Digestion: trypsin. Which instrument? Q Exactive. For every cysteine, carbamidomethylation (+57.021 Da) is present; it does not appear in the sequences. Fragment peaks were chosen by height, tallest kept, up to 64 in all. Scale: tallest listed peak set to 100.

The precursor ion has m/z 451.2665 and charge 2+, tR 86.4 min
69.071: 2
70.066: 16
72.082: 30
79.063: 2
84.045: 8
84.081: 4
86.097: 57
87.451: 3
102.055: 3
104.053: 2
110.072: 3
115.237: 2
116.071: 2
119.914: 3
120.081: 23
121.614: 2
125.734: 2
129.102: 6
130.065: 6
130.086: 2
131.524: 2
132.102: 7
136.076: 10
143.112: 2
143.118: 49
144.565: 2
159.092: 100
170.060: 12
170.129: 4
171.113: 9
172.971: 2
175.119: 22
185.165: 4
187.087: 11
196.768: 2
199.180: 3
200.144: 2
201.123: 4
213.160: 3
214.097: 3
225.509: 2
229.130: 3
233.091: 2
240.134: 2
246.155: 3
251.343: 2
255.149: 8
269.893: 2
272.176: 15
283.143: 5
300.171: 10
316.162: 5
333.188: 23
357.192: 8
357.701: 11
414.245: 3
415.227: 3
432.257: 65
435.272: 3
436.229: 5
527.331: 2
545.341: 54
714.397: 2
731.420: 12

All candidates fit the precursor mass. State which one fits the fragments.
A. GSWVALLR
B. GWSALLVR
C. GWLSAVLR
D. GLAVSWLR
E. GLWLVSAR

E = GLWLVSAR.

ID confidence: 99%
Assignments: 175.119 is y1 +R, 246.155 is y2 +A, 333.188 is y3 +S, 432.257 is y4 +V, 545.341 is y5 +L, 731.420 is y6 +W, 171.113 is b2 +GL, 357.192 is b3 +W, 229.130 is y2-17, 316.162 is y3-17, 414.245 is y4-18, 415.227 is y4-17, 527.331 is y5-18, 714.397 is y6-17, 357.701 is y6-17^2, 143.118 is a2, 185.165 is internal-LV-28, 213.160 is internal-LV, 272.176 is internal-LW-28, 300.171 is internal-LW, 72.082 is imm(V), 86.097 is imm(L/I), 159.092 is imm(W)